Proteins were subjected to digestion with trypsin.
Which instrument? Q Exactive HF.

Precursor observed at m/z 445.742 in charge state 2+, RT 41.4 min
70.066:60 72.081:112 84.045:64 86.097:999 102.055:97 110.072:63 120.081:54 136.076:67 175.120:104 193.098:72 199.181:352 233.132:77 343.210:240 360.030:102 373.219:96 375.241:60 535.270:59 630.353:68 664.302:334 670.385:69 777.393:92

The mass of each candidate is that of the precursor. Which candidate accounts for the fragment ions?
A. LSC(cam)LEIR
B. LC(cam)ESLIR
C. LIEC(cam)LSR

Candidate C: LIEC(cam)LSR.

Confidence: 0.99
Peak labels: 84.045 imm(E-H2O) | 86.097 imm(L/I) | 102.055 imm(E) | 175.120 y1 | 199.181 a2 | 375.241 y3 | 535.270 y4 | 664.302 y5 | 777.393 y6